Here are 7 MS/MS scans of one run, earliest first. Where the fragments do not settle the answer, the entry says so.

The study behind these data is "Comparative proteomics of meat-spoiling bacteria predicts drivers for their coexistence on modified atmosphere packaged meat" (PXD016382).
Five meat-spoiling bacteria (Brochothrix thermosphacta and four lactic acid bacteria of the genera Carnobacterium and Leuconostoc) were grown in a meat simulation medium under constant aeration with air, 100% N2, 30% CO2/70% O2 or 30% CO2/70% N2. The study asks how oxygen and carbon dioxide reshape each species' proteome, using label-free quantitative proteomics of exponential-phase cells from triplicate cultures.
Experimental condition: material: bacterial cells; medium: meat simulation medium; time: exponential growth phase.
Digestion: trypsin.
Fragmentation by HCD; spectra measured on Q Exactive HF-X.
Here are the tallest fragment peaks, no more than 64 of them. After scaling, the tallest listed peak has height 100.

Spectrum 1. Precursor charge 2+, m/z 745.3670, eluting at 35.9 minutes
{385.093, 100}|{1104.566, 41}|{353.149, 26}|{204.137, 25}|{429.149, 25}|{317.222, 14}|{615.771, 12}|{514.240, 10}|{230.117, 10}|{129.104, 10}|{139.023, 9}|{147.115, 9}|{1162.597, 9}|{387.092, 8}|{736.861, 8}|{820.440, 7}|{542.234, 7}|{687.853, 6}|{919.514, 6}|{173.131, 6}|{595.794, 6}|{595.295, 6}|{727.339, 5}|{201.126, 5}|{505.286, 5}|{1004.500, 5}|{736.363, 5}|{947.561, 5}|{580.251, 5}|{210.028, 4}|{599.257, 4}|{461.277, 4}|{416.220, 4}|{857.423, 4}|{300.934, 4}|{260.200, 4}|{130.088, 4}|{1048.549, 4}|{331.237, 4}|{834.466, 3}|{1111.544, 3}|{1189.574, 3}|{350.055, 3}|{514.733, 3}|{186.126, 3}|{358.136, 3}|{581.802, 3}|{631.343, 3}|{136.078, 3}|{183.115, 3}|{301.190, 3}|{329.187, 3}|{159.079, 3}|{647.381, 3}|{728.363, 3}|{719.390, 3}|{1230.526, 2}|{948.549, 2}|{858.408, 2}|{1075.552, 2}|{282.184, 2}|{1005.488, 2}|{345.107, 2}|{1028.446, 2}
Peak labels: y1 = 147.115, y2 = 260.200, y3 = 331.237, y6 = 728.363, y7 = 857.423, y8 = 1004.500, y12 2+ = 687.853, b4 = 358.136, b9 = 1028.446, b9 2+ = 514.733, b10 2+ = 580.251, b11 = 1230.526, b11 2+ = 615.771, y1-H2O = 129.104, y1-NH3 = 130.088, parent-H2O 2+ = 736.363, parent-NH3 2+ = 736.861
Leading candidate: N(+0.98)GGQKFEHEMAIK
Assignment confidence: high
Matched intensity: 17%
Cleavages seen: 9 of 12

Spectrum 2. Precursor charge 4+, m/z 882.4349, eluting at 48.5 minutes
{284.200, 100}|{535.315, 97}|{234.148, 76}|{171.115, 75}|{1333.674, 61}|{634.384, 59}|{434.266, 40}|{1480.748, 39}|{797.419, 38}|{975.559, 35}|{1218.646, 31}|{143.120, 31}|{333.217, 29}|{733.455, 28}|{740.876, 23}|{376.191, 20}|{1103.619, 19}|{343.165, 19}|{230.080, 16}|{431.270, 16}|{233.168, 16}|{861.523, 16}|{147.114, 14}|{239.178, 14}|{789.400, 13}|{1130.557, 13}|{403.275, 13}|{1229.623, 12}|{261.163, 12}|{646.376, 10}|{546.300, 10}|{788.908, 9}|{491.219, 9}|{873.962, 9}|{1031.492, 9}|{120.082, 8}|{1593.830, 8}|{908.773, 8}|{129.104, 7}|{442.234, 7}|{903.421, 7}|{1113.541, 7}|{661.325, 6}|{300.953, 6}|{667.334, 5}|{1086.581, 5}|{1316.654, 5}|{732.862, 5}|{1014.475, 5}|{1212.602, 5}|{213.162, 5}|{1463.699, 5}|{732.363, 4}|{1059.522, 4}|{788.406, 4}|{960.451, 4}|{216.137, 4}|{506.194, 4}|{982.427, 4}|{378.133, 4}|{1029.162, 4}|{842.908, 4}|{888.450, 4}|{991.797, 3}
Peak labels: y1 = 147.114, y9 = 982.427, y16 2+ = 842.908, y28 3+ = 1029.162, b2 = 230.080, b3 = 343.165, b4 = 442.234, y1-H2O = 129.104, b6-NH3 = 667.334
Leading candidate: DNLVIETW(+15.99)QQDEVAGKPGAINHISMDTTNADK
Assignment confidence: very low
Other possibilities: DNLVIETWQQDEVAGKP(+15.99)GAINHISMDTTNADK, very low
Localization is not certain.

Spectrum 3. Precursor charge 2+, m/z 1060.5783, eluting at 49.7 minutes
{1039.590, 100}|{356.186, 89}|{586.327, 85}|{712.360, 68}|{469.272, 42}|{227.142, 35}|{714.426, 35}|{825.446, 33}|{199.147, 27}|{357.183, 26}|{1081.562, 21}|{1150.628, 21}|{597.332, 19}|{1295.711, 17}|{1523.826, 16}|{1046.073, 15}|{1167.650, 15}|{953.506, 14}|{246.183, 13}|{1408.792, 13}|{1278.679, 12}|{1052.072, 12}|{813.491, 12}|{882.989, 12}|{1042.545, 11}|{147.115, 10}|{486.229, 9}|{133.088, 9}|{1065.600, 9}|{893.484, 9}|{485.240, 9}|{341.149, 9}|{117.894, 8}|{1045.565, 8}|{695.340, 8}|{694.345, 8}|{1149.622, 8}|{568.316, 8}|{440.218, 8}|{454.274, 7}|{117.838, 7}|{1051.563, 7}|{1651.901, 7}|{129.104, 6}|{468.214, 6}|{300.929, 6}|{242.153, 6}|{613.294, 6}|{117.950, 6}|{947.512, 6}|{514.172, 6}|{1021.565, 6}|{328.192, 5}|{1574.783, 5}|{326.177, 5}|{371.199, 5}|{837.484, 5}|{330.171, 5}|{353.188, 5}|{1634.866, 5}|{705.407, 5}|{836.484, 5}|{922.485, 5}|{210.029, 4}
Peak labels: y1 = 147.115, y2 = 246.183, y5 = 586.327, y6 = 714.426, y7 = 813.491, y9 = 1039.590, y10 = 1167.650, y11 = 1295.711, y12 = 1408.792, y13 = 1523.826, y15 2+ = 882.989, y16 2+ = 947.512, b2 = 227.142, b3 = 356.186, b4 = 469.272, b5 = 597.332, b6 = 712.360, b7 = 825.446, b8 = 953.506, b9 = 1081.562, y1-H2O = 129.104, y5-H2O = 568.316, y10-NH3 = 1150.628, y11-NH3 = 1278.679, y14-NH3 = 1634.866, b6-H2O = 694.345, b6-NH3 = 695.340, a2 = 199.147, a3 = 328.192, parent-H2O 2+ = 1051.563, parent-NH3 2+ = 1052.072, internal-LQ = 242.153, internal-PEV = 326.177, internal-PNE = 341.149, internal-ELQ-H2O = 353.188, internal-LQD = 357.183, internal-ELQ = 371.199, internal-PNEV = 440.218, internal-PEVK = 454.274, internal-QDLQ = 485.240
Leading candidate: (+26.02)-SLELQDLQQPEVKPNEVK
Assignment confidence: high
Matched intensity: 83%
Cleavages seen: 13 of 17
Protein: Zinc-dependent alcohol dehydrogenase family protein (KII88_01880, A0AB35FY11)

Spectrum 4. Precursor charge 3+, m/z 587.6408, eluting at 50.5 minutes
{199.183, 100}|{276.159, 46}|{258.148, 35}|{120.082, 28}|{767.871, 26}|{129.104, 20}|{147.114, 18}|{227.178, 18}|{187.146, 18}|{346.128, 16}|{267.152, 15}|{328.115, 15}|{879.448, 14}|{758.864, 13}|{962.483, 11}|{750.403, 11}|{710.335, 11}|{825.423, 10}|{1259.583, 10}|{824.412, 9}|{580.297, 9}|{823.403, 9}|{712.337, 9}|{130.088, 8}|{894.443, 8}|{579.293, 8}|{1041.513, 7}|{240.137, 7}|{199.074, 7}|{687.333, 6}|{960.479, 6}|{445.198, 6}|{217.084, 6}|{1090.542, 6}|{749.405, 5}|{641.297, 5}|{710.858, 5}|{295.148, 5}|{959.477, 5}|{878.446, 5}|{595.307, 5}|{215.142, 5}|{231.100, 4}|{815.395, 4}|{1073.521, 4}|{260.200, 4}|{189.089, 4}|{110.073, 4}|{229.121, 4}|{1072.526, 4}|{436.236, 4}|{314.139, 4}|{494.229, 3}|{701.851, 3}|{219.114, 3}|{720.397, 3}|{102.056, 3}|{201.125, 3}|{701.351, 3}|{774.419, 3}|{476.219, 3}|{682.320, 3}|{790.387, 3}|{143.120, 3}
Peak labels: y1 = 147.114, y2 = 276.159, y3 = 494.229, y4 = 641.297, y5 = 712.337, y6 = 825.423, y7 = 962.483, y8 = 1090.542, y9 2+ = 595.307, y12 2+ = 767.871, y13 2+ = 824.412, b2 = 227.178, y1-H2O = 129.104, y1-NH3 = 130.088, y2-H2O = 258.148, y3-H2O = 476.219, y8-H2O = 1072.526, y8-NH3 = 1073.521, y11-H2O 2+ = 701.351, y12-H2O 2+ = 758.864, a2 = 199.183, internal-DT-CO = 189.089, internal-DT-H2O = 199.074, internal-ID-CO = 201.125, internal-DT = 217.084, internal-AF = 219.114, internal-ID = 229.121, internal-TE = 231.100, internal-DTE-H2O = 328.115, internal-DTE = 346.128, internal-DTEV = 445.198, immonium E = 102.056, immonium H = 110.073, immonium F = 120.082, y11-H2O 2+ iso1 = 701.851
Leading candidate: LIDTEVQHLAFW(+31.99)EK
Assignment confidence: high
Matched intensity: 70%
Cleavages seen: 11 of 13
Protein: VOC family protein (KII88_01870, A0AB35FXA3)

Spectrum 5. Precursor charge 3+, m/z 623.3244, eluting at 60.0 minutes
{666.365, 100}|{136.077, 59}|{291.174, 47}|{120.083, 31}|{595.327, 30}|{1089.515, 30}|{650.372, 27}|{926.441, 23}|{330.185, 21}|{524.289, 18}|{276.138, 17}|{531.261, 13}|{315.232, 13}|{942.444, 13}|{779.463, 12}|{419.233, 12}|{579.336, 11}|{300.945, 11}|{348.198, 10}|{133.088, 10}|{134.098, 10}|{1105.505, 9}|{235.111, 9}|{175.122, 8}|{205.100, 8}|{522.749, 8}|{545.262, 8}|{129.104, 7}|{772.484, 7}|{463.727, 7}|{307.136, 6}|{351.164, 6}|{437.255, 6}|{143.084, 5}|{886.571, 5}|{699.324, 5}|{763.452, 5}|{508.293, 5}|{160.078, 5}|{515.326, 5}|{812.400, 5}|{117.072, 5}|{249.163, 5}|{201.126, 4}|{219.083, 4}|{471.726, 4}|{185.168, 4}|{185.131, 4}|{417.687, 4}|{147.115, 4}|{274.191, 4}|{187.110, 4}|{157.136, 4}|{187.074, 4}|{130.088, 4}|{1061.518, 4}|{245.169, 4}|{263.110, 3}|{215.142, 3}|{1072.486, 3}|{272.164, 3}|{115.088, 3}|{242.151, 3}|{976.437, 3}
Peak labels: no ion series assigned
Leading candidate: no confident match

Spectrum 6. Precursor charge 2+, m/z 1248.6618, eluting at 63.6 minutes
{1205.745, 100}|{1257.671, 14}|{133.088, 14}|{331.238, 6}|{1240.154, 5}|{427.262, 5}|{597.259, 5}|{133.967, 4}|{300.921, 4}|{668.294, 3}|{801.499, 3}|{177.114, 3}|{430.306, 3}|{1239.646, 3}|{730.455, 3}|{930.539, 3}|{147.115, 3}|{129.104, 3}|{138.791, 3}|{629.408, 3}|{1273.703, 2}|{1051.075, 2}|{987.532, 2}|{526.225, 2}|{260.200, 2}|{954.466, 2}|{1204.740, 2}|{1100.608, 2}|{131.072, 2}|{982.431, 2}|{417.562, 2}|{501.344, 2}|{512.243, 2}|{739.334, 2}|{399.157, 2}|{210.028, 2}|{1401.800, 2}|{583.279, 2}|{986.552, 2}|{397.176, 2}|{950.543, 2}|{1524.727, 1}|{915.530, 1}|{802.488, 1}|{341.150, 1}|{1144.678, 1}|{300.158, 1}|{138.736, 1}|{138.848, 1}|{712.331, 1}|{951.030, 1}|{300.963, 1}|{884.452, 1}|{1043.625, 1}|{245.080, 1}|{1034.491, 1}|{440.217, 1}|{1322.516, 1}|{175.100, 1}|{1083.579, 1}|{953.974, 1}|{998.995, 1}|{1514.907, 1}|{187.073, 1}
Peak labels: y1 = 147.115, y2 = 260.200, y3 = 331.238, y4 = 430.306, y5 = 501.344, y7 = 629.408, y8 = 730.455, y9 = 801.499, y10 = 930.539, y11 = 1043.625, y12 = 1144.678, y13 = 1273.703, y14 = 1401.800, y15 = 1514.907, y19 2+ = 950.543, b2 = 187.073, b3 = 300.158, b4 = 397.176, b5 = 526.225, b6 = 597.259, b7 = 668.294, b8 = 739.334, b10 = 982.431, y1-H2O = 129.104, b19-H2O 2+ = 953.974, b19-NH3 2+ = 954.466, parent-H2O 2+ = 1239.646, parent-NH3 2+ = 1240.154
Leading candidate: EGLD(-18.01)EAAANELKETLEATGAAVALK
Assignment confidence: very low
Other possibilities: EGLDE(-18.01)AAANELKETLEATGAAVALK, very low; EGLDEAAANE(-18.01)LKETLEATGAAVALK, very low
Localization is not certain.
Protein: Large ribosomal subunit protein bL12 (rplL, A0AB35G103)

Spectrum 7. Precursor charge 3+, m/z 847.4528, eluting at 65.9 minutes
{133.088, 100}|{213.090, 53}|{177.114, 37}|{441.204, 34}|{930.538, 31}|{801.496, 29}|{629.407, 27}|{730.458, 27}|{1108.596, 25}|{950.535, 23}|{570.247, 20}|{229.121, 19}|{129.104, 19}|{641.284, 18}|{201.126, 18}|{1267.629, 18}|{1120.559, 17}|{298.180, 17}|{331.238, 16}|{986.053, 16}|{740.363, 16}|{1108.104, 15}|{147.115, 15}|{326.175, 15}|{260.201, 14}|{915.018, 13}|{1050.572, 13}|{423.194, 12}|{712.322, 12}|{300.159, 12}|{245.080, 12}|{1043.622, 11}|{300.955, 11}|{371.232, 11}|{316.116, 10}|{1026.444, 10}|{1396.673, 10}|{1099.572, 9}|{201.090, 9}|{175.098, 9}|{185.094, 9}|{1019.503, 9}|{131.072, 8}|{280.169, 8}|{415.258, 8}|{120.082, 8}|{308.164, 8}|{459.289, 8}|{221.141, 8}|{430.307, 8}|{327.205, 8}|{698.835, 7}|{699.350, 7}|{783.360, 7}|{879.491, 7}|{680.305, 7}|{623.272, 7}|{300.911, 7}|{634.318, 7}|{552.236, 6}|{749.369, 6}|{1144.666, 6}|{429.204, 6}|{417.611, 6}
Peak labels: y1 = 147.115, y2 = 260.201, y3 = 331.238, y4 = 430.307, y7 = 629.407, y8 = 730.458, y9 = 801.496, y10 = 930.538, y11 = 1043.622, y12 = 1144.666, y17 2+ = 879.491, y18 2+ = 915.018, y19 2+ = 950.535, y20 2+ = 986.053, y21 2+ = 1050.572, b2 = 213.090, b3 = 326.175, b4 = 441.204, b5 = 570.247, b6 = 641.284, b7 = 712.322, b8 = 783.360, b10 = 1026.444, b12 = 1267.629, b12 2+ = 634.318, b13 = 1396.673, b13 2+ = 698.835, b14 2+ = 749.369, y1-H2O = 129.104, y22-NH3 2+ = 1099.572, b3-H2O = 308.164, b4-H2O = 423.194, b5-H2O = 552.236, b6-H2O = 623.272, b14-H2O 2+ = 740.363, a2 = 185.094, a3 = 298.180, internal-EA = 201.090, internal-LD-CO = 201.126, internal-LD = 229.121, internal-DE = 245.080, internal-DEA = 316.116, internal-ELK = 371.232, internal-LDEA = 429.204
Leading candidate: (+26.02)-EGLDEAAANELKETLEATGAAVALK
Assignment confidence: high
Matched intensity: 68%
Cleavages seen: 19 of 24
Protein: Large ribosomal subunit protein bL12 (rplL, A0AB35G103)